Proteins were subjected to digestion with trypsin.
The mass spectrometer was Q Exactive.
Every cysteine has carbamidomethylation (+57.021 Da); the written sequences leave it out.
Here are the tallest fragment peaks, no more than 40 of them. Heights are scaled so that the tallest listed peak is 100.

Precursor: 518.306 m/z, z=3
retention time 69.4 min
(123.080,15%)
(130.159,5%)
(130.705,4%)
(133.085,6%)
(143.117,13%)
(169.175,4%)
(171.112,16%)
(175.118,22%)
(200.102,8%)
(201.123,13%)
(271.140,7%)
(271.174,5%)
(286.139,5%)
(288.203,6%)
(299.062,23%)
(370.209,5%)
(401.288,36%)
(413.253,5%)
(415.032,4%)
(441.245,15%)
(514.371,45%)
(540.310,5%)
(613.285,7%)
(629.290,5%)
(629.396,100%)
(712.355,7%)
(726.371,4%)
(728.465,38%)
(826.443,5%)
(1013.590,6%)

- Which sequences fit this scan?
  VAAQAVDGLVDIIIR (very strong)

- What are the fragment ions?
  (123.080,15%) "unknown"
(130.159,5%) "unknown"
(130.705,4%) "unknown"
(133.085,6%) "unknown"
(143.117,13%) "a(2)"
(169.175,4%) "unknown"
(171.112,16%) "b(2)"
(175.118,22%) "y(1)"
(200.102,8%) "int. AQ"
(201.123,13%) "unknown"
(271.140,7%) "int. AAQ"
(271.174,5%) "y(2)-NH3"
(286.139,5%) "int. AVD"
(288.203,6%) "y(2)"
(299.062,23%) "unknown"
(370.209,5%) "b(4)"
(401.288,36%) "y(3)"
(413.253,5%) "a(5)"
(415.032,4%) "unknown"
(441.245,15%) "b(5)"
(514.371,45%) "y(4)"
(540.310,5%) "b(6)"
(613.285,7%) "unknown"
(629.290,5%) "unknown"
(629.396,100%) "y(5)"
(712.355,7%) "b(8)"
(726.371,4%) "unknown"
(728.465,38%) "y(6)"
(826.443,5%) "unknown"
(1013.590,6%) "y(9)"

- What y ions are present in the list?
  y1, y2, y3, y4, y5, y6 and y9.